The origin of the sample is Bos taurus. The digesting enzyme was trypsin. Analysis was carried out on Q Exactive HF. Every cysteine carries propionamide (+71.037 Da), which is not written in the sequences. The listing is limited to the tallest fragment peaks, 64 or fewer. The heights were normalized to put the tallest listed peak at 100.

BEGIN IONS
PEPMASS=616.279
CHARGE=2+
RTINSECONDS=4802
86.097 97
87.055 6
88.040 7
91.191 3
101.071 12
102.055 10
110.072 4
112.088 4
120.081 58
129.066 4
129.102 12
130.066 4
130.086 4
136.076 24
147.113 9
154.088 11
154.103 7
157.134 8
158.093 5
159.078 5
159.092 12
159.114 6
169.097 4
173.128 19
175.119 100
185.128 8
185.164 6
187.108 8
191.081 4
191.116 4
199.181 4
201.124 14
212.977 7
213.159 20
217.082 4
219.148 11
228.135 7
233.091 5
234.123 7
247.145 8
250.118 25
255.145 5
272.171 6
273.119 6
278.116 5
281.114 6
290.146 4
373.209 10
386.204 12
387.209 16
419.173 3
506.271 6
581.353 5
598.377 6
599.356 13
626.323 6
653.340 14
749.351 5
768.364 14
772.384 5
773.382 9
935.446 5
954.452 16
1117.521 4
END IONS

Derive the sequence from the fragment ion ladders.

Precursor at m/z 616.279 and 2+, hence neutral mass 1230.543 Da.

From a start of water plus a proton (19.018), the y ions read from the C-terminal end:
y1 175.119: +156.101 = R
y2 272.171: +97.052 = P
y4 506.271: +234.100 = a gap, perhaps A + Y, or F + S, or H + P
y5 653.340: +147.069 = F
y6 768.364: +115.024 = D
y7 954.452: +186.088 = W
y8 1117.521: +163.069 = Y
Interval from the last y ion to the full peptide (MH+): 114.03 = N

Result: NYWDF<234.100>PR, incomplete where a mass is shown.

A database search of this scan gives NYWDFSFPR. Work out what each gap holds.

- SF: calculated 234.100, observed 234.100
Its calculated mass is 1230.546 Da, and the precursor gives 1230.543.

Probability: 99%
Labelled peaks: 87.055 a1, 88.040 D immonium, 112.088 R-NH3 immonium, 120.081 F immonium, 136.076 Y immonium, 158.093 y1-NH3, 159.092 W immonium, 175.119 y1, 250.118 a2, 255.145 y2-NH3, 272.171 y2, 278.116 b2, 506.271 y4, 653.340 y5, 768.364 y6, 954.452 y7, 1117.521 y8